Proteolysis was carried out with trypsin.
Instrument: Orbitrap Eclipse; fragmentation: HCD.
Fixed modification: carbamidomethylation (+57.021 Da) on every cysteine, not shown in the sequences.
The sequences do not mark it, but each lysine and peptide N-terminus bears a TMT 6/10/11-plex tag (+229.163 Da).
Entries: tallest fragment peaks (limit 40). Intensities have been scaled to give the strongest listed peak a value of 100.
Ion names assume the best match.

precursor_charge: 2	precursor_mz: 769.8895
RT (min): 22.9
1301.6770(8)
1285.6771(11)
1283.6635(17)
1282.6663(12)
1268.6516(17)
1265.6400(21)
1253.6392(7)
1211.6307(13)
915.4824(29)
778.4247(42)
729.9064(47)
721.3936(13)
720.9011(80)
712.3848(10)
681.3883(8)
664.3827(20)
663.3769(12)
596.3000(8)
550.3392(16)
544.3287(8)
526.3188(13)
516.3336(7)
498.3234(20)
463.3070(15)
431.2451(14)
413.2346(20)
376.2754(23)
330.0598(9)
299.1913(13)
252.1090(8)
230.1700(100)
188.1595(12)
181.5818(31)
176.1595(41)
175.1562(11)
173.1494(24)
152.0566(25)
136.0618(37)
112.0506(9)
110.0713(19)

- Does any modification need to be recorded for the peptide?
  Yes, the peptide carries phosphorylation on S1.

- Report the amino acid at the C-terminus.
  K, lysine.

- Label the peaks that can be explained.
  y1 = 376.2754, y2 = 463.3070, y3 = 550.3392, y4 = 664.3827, y5 = 778.4247, y6 = 915.4824, b2-H3PO4 = 413.2346, b3-H3PO4 = 526.3188, b4-H3PO4 = 663.3769, a3 = 596.3000, prec-H3PO4++ = 720.9011, imm H = 110.0713, intact tag = 230.1700

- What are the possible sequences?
  #1 S(ph)NIHNNSSK | 0.99

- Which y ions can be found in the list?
  y1, y2, y3, y4, y5 and y6.